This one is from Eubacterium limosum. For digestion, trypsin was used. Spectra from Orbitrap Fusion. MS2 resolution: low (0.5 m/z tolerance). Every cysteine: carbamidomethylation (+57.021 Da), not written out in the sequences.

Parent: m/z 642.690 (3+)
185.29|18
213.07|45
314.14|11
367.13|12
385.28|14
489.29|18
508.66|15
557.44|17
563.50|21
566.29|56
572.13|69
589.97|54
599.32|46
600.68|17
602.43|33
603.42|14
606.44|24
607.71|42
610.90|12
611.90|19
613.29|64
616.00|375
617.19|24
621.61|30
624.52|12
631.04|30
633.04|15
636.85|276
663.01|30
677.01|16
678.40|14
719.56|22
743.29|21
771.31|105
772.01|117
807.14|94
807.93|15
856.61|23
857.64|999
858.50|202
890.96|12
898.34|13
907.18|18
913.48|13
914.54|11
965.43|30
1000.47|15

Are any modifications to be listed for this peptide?
No, there is none to report.

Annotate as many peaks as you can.
213.07 -> b2, 572.13 -> y16+++, 602.43 -> y5, 603.42 -> y5 isotope, 606.44 -> b12++, 621.61 -> y11++, 636.85 -> p-H2O+++, 663.01 -> b13++, 719.56 -> b14++, 743.29 -> y13++, 771.31 -> y14++, 807.14 -> y15++, 857.64 -> y16++

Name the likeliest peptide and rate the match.
IVTAGENPEGKDIIITQK
Confidence in the match: 99%

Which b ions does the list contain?
b2, b12, b13 and b14.

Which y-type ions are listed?
y5, y11, y13, y14, y15 and y16.